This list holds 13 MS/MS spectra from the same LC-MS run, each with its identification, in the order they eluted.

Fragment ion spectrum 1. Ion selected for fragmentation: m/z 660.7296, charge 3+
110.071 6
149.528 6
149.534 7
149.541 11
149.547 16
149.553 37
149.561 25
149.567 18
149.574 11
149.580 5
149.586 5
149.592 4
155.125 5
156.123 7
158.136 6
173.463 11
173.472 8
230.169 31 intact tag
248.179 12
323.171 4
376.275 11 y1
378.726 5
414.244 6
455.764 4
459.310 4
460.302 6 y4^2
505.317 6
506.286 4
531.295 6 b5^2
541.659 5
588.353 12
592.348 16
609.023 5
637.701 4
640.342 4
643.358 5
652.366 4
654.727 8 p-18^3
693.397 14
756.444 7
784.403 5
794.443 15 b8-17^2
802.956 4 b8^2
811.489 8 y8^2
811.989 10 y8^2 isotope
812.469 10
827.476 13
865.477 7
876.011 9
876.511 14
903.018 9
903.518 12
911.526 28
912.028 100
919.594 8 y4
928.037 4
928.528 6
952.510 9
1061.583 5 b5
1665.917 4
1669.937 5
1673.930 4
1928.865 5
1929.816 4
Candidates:
1. [+229.1629]-ESEK[+229.1629]EGEK[+229.1629]K[+229.1629] | good, 90%
Monoisotopic mass: 1979.1710 Da; Mass error: -2.1 ppm; Bonds covered: 3 of 8

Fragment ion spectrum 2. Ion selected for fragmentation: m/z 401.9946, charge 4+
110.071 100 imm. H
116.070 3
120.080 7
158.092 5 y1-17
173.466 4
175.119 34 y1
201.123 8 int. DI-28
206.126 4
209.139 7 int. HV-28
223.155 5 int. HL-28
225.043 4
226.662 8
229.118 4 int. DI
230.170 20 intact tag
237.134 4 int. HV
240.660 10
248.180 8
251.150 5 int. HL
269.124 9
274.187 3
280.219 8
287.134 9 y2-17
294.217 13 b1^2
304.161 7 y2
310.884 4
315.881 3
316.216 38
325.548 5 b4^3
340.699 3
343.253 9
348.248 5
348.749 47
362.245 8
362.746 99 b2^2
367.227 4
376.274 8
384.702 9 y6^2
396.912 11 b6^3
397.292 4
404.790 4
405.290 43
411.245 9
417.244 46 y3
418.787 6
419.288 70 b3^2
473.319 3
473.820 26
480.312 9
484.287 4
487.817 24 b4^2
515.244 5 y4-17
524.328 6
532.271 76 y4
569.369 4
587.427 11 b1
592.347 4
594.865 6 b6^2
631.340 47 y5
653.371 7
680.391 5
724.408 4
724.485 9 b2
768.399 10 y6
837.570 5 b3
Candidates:
1. [+229.1629]-K[+229.1629]HLHVDIER | firm, 99%
Monoisotopic mass: 1603.9564 Da; Mass error: -4.4 ppm; Bonds covered: 8 of 8

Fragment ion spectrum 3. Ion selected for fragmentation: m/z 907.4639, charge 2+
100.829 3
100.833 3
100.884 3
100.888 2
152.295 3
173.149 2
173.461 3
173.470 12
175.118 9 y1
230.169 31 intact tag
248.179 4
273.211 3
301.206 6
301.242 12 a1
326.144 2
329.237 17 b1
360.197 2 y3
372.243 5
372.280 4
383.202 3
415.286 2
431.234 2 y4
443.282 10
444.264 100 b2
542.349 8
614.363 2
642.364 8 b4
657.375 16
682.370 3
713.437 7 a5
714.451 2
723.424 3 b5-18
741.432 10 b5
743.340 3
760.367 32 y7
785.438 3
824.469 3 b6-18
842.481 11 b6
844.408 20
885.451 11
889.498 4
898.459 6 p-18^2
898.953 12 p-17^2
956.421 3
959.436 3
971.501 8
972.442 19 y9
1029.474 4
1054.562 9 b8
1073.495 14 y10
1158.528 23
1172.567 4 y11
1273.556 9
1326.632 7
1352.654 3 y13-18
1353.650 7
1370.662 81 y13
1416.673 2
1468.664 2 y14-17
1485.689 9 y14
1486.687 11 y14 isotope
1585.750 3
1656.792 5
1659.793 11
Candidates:
1. [+229.1629]-VDPTVTPDNTNAGQR | firm, 99%
Monoisotopic mass: 1812.9169 Da; Mass error: -2.0 ppm; Bonds covered: 9 of 14

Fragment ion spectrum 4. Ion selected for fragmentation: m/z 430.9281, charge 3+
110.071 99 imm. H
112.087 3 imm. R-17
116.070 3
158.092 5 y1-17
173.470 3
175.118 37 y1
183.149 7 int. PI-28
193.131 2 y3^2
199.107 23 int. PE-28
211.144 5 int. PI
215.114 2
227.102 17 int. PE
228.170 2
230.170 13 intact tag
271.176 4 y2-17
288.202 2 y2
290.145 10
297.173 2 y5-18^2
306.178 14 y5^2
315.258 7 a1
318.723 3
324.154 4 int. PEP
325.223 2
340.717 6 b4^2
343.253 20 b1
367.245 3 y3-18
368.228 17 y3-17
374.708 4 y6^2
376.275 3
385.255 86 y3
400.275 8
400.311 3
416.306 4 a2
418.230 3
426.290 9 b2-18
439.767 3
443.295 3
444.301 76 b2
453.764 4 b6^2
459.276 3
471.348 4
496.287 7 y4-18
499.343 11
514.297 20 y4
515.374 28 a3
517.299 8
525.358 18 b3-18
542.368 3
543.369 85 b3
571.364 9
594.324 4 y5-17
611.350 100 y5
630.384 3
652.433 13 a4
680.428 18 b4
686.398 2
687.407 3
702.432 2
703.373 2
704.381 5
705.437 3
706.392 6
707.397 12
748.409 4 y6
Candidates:
1. [+229.1629]-ITVHPEPIR | firm, 99%
Monoisotopic mass: 1289.7659 Da; Mass error: -2.6 ppm; Bonds covered: 8 of 8

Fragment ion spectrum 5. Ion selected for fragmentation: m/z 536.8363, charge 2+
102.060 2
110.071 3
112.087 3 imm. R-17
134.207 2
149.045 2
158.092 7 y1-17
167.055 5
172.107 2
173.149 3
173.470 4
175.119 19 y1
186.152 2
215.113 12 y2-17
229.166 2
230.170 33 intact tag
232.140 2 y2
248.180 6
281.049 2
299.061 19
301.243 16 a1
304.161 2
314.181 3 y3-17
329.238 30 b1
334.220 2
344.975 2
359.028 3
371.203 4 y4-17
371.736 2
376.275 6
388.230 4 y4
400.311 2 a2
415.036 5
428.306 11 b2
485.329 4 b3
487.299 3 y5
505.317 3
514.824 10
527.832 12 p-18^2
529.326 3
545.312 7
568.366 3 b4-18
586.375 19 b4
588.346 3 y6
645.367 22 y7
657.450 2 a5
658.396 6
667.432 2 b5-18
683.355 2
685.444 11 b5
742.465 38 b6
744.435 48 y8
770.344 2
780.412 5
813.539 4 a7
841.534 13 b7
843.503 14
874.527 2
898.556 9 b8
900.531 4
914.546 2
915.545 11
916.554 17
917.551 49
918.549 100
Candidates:
1. [+229.1629]-VVGTVGVGR | firm, 99%
Monoisotopic mass: 1071.6603 Da; Mass error: -2.1 ppm; Bonds covered: 8 of 8

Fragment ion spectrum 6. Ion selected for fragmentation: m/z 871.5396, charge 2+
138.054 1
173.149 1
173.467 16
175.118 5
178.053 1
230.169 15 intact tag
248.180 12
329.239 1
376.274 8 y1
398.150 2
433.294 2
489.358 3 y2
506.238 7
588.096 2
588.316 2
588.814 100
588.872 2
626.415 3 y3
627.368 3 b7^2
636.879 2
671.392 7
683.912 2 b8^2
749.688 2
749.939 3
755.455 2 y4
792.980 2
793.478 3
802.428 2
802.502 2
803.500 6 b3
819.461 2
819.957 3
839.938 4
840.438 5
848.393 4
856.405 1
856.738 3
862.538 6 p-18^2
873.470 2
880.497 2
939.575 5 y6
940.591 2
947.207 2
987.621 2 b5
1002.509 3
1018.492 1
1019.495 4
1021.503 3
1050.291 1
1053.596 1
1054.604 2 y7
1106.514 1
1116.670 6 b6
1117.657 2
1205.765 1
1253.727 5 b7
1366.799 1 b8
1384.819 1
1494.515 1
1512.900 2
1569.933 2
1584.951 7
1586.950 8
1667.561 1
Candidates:
1. [+229.1629]-TK[+229.1629]DLAEHLK[+229.1629] | firm, 99%
Monoisotopic mass: 1741.0707 Da; Mass error: -3.4 ppm; Bonds covered: 6 of 8

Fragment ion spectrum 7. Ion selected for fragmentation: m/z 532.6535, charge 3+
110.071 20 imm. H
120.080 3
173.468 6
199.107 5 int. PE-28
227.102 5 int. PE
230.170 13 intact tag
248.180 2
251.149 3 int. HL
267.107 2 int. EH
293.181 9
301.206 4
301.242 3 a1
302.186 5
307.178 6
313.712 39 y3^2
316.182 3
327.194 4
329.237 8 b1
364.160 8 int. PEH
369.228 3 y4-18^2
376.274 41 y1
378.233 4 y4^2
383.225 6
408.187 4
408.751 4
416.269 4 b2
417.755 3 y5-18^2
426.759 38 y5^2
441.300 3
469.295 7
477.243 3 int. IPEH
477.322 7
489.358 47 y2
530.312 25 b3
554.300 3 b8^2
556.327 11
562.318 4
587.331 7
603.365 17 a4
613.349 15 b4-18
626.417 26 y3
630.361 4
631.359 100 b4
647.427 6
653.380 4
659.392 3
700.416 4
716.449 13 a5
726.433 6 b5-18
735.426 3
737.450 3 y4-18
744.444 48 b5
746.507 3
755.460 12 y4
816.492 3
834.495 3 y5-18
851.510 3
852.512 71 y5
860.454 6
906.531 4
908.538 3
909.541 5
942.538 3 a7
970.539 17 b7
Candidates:
1. [+229.1629]-VSNTIPEHLK[+229.1629] | firm, 99%
Monoisotopic mass: 1594.9448 Da; Mass error: -3.9 ppm; Bonds covered: 9 of 9

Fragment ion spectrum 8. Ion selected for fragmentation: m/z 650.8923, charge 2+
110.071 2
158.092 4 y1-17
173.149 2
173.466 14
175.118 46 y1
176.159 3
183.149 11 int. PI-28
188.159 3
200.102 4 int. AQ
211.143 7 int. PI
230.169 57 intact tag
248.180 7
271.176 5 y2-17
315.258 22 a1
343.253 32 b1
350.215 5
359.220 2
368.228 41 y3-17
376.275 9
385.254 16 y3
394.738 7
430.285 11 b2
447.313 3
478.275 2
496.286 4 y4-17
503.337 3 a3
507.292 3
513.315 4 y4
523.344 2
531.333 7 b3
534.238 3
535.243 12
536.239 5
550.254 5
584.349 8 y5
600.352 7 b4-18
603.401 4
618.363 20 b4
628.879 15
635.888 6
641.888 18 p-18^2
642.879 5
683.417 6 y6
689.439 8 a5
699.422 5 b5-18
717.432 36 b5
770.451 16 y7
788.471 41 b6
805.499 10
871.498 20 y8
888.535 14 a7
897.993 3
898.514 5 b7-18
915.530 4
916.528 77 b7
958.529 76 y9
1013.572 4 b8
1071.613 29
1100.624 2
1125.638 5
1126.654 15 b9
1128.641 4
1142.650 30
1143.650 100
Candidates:
1. [+229.1629]-LSTSVAQPIR | firm, 99%
Monoisotopic mass: 1299.7713 Da; Mass error: -1.0 ppm; Bonds covered: 9 of 9

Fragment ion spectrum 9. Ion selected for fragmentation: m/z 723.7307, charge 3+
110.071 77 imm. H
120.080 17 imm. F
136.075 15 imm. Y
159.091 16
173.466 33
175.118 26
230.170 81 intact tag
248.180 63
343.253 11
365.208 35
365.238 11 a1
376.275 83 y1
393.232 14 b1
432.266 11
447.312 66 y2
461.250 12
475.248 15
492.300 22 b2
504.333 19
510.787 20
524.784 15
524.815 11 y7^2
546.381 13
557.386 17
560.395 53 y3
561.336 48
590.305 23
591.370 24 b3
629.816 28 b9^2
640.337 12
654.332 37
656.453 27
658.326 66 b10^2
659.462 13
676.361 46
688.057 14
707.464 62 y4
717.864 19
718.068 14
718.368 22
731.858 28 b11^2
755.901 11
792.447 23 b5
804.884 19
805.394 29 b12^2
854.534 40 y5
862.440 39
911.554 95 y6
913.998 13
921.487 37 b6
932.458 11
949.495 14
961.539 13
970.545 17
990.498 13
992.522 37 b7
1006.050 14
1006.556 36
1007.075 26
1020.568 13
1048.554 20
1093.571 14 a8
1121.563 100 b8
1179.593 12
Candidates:
1. [+229.1629]-YVVSNEAEHGFFLAK[+229.1629] | firm, 99%
Monoisotopic mass: 2168.1672 Da; Mass error: +1.4 ppm; Bonds covered: 13 of 14

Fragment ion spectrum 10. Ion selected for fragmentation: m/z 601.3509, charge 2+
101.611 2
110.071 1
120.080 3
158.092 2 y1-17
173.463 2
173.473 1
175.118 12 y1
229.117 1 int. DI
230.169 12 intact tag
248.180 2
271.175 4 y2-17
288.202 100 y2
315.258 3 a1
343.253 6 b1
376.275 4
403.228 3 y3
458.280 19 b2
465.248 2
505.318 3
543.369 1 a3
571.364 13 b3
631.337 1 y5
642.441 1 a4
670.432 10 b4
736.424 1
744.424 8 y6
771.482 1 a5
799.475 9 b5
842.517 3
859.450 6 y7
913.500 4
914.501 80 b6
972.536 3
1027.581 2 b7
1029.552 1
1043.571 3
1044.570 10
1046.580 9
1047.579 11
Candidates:
1. [+229.1629]-IDIVEDIR | firm, 99%
Monoisotopic mass: 1200.6917 Da; Mass error: -3.7 ppm; Bonds covered: 7 of 7

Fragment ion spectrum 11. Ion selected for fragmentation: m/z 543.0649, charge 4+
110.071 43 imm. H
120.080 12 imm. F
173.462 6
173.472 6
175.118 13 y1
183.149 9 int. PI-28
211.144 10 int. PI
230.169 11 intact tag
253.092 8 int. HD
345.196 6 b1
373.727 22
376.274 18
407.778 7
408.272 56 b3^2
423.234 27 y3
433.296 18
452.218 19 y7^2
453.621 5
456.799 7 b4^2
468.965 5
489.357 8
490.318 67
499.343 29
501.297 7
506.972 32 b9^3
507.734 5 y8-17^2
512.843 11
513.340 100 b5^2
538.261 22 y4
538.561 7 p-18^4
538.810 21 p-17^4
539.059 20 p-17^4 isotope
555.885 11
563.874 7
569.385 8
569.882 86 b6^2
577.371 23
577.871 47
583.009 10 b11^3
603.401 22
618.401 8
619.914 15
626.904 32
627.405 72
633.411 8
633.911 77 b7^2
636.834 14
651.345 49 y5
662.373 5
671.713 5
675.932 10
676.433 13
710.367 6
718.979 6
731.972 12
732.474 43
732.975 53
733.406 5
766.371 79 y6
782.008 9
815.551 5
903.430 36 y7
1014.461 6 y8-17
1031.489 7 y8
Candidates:
1. [+229.1629]-DLK[+229.1629]PIIQHDLDTFR | firm, 99%
Monoisotopic mass: 2168.2359 Da; Mass error: -2.5 ppm; Bonds covered: 11 of 13

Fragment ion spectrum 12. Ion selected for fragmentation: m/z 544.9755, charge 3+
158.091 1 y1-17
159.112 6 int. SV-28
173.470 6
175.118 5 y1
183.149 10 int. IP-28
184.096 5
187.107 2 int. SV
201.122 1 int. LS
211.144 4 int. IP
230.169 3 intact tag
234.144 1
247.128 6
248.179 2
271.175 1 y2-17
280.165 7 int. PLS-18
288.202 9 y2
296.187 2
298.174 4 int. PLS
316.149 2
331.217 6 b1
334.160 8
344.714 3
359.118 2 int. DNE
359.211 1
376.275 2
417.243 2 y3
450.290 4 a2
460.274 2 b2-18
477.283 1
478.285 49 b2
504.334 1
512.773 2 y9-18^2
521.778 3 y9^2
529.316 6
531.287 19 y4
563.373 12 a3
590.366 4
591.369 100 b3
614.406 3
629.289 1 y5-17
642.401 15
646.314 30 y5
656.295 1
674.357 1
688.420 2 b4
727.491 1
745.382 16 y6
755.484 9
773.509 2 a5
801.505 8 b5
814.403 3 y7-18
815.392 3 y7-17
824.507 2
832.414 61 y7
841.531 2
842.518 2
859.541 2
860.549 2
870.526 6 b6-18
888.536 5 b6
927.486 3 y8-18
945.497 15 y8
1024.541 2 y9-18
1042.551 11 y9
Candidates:
1. [+229.1629]-TFIPLSVDNELR | firm, 99%
Monoisotopic mass: 1631.9086 Da; Mass error: -2.4 ppm; Bonds covered: 11 of 11

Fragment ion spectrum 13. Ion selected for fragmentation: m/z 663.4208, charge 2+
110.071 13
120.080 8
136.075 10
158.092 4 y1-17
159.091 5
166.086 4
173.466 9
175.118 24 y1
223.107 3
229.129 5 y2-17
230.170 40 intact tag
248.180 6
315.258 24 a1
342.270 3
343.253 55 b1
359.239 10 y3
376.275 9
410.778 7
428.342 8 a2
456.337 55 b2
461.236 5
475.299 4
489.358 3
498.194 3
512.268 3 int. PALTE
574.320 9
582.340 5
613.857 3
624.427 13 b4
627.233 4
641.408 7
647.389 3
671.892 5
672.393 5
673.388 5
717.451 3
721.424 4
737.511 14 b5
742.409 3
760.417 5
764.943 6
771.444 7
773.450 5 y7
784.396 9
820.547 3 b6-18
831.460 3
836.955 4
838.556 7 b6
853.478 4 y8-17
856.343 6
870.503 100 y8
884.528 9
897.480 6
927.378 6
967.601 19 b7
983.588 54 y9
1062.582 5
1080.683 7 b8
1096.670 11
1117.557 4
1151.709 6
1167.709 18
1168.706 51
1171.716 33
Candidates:
1. [+229.1629]-IIPALTELAR | firm, 99%
Monoisotopic mass: 1324.8281 Da; Mass error: -0.8 ppm; Bonds covered: 9 of 9

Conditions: Sample from Thermochaetoides thermophila. Experimental condition: strain: CGMCC 3.17990; material: mycelium; medium: CCM medium; time: 3 days growth; temperature: 30, 50 and 55 °C mixed in one TMT set; fraction: 7. The proteins had been digested by trypsin. How were the spectra acquired? On Q Exactive Plus, using HCD.